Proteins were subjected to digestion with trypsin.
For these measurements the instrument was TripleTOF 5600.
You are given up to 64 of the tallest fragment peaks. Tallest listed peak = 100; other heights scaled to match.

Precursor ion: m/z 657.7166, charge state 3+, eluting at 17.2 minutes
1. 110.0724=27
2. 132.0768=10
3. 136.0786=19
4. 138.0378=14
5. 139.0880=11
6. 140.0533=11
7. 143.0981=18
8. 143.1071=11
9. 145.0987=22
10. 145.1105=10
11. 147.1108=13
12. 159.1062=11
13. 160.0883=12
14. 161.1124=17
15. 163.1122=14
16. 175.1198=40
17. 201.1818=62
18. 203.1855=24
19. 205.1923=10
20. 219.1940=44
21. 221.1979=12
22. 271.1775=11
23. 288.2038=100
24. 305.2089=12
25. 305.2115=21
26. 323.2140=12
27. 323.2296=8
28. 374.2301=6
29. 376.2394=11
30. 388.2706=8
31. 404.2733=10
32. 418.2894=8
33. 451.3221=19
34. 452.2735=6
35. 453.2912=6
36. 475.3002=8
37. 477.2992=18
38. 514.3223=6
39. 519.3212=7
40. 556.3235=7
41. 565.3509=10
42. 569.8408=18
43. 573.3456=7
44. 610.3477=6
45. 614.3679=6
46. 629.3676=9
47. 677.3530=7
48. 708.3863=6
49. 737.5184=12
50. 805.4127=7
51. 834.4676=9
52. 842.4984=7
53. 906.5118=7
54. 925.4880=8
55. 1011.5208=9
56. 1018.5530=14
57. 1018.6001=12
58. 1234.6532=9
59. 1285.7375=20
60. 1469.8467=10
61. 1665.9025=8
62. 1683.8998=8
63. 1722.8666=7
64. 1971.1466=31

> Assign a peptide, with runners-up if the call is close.
(itraq8)-K(itraq8)TDGQFIAVDLR, 99%

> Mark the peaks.
y1 +R 175.1198
y2 +L 288.2038
y5 +AVD 573.3456
y9 1018.5530
y11 +TD 1234.6532
b1 +(itraq8)-K(itraq8) 737.5184
b3 2+ +TD 477.2992
b5 2+ +GQ 569.8408
b6 +F 1285.7375
b8 +IA 1469.8467
y2-NH3 271.1775
prec 1971.1466
tag ion 305.2115

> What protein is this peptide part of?
O-fucosyltransferase family protein (Ahy_B09g094593, A0A444XBP1), residues 249 to 260; the same sequence is also encoded elsewhere (other genes: 1).

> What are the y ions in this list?
y1, y2, y5, y9 and y11.

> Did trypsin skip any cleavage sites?
Number missed: 1, directly after K1.

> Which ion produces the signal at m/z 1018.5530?
m/z 1018.5530 is assigned as y9, that is, the last 9 residues (GQFIAVDLR), charge 1+.